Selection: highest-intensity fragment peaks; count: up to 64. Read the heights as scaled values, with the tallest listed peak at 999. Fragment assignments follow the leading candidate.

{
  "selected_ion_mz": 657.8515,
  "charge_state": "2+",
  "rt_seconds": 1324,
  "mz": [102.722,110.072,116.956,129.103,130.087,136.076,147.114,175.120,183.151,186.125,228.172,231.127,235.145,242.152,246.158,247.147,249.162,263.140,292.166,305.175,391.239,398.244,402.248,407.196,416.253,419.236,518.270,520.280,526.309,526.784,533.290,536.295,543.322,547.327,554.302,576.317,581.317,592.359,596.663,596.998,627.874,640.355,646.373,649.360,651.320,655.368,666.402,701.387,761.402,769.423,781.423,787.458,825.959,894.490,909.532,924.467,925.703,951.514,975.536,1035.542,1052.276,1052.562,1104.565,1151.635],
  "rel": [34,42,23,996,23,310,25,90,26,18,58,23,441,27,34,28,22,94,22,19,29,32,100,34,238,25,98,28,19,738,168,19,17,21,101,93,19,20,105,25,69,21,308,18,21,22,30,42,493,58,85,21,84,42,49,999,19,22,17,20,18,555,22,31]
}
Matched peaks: [(924.467, "y8"), (526.784, "y9^2+"), (1052.562, "y9"), (761.402, "y7"), (235.145, "a2"), (136.076, "Y immonium"), (646.373, "y6"), (533.290, "y5"), (554.302, "b4"), (402.248, "y4"), (518.270, "y9-17^2+"), (263.140, "b2"), (576.317, "y10^2+"), (175.120, "y1"), (228.172, "VK internal"), (407.196, "KYD internal"), (246.158, "y2"), (1151.635, "y10"), (391.239, "b3"), (520.280, "KYDL internal"), (292.166, "KY internal"), (651.320, "b5-18"), (1035.542, "y9-17"), (536.295, "b4-18"), (526.309, "a4")]
Leading candidate: YVKYDLMGVAR, secure
Modifications: none; Precursor mass error: +6.3 ppm; Share of listed intensity explained: 67%; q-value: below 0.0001; Protein: Adenylyl-sulfate reductase (DEACI_0465, A0A8S0XAH9); Taxon: Acididesulfobacillus acetoxydans; Measured neutral mass: 1313.688 Da

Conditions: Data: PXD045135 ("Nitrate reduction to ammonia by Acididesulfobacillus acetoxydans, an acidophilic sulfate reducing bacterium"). The sample was sourced from Acididesulfobacillus acetoxydans. Sample conditions: strain: DSM 29876; material: cells; medium: anoxic basal medium with glycerol and yeast extract; time: mid-exponential phase; treatment: nitrate as electron acceptor (20 mM nitrate). The proteins had been digested by trypsin. Instrument and fragmentation method: Orbitrap Exploris 480, HCD.